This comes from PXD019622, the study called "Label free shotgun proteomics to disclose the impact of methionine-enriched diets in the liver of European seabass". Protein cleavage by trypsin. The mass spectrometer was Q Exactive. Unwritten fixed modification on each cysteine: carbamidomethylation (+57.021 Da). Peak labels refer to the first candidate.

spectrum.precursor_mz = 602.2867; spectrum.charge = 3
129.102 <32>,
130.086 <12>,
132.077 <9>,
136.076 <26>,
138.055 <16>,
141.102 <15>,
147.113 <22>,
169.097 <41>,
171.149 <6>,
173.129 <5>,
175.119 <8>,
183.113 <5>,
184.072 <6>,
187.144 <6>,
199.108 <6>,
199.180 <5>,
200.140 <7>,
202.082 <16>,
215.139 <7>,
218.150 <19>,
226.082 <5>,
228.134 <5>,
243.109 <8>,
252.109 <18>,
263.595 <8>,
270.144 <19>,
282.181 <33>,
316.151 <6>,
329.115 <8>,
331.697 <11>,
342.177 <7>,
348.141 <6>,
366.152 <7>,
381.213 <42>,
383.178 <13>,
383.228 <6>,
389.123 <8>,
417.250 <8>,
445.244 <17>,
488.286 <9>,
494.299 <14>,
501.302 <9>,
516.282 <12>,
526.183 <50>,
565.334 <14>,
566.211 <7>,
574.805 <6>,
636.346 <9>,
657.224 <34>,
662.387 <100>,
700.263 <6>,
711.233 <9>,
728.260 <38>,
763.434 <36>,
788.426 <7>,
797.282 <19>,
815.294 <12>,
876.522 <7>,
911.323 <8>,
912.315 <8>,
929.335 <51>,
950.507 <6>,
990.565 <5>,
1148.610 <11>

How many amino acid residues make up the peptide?
Residue count: 16.

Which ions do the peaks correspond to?
- y1, 147.113
- y2, 218.150
- y3, 381.213
- y4, 494.299
- y5, 565.334
- y6, 662.387
- y6(2+), 331.697
- y7, 763.434
- y8, 876.522
- y9, 990.565
- b2, 252.109
- b3, 366.152
- b4, 526.183
- b4(2+), 263.595
- b5, 657.224
- b5(2+), 329.115
- b6, 728.260
- b7, 815.294
- b8, 929.335
- y1-H2O, 129.102
- y1-NH3, 130.086
- y2-H2O, 200.140
- b3-H2O, 348.141
- b6-NH3, 711.233
- b7-H2O, 797.282
- b8-H2O, 911.323
- b8-NH3, 912.315
- a6, 700.263
- int. PA-CO, 141.102
- int. PA, 169.097
- int. SN-H2O, 184.072
- int. LT-CO, 187.144
- int. TP, 199.108
- int. SN, 202.082
- int. LT, 215.139
- int. NL, 228.134
- int. TPA, 270.144
- int. PAI, 282.181
- int. LTPA, 383.228
- int. NNC, 389.123
- int. PAIY, 445.244
- int. PAIYA, 516.282
- Y immonium, 136.076

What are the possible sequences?
HNNCMASNLTPAIYAK
Match probability: 99%
Could also be: nothing close